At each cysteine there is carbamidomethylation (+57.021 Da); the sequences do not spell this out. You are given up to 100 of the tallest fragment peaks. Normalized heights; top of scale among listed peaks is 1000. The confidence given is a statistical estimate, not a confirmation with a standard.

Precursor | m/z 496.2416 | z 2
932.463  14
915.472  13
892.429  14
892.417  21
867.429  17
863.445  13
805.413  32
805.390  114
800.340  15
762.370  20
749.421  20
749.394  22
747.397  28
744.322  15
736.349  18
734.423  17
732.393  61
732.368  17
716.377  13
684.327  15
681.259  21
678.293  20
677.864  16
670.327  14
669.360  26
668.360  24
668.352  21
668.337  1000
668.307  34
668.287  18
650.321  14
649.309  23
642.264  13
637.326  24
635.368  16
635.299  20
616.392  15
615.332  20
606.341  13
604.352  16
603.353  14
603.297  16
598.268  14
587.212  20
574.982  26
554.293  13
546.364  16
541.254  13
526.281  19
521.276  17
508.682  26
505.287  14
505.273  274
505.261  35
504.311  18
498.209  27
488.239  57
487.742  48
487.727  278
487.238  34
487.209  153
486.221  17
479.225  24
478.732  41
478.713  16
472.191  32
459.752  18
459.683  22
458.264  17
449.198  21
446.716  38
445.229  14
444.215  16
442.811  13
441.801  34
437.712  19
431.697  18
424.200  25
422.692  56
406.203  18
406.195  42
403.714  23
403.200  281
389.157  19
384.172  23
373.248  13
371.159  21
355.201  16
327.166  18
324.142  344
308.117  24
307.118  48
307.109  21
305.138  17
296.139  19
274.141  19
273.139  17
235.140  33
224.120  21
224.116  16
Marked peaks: y4 at 406.20; y5 +V at 505.27; y6 +Y at 668.34; y7 +H at 805.39; y7^2 at 403.20; b2 +WH at 324.14; b3 +Y at 487.21; y5-NH3 at 488.24; y6-H2O at 650.32; precursor-H2O^2 at 487.24; precursor-NH3^2 at 487.73
Ranking:
1) WHYVGSSR, 85%
2) something else, 15%
Chemical formula: C45H62N14O12
Calculated mass: 990.4672 Da
Source protein: VCBS repeat-containing protein (NEF87_004126, A0ABY6HWT4)
Residues: 2540-2547
Organism: Candidatus Lokiarchaeum
Neutral mass: 990.469 Da

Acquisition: The sample is from Candidatus Lokiarchaeum ossiferum. Recorded for this sample: material: formaldehyde-crosslinked cell lysate; treatment: anti-Lokiactin antibody pull-down; extract: immunoprecipitation, on-bead digest. The protease used was trypsin. Run on timsTOF HT.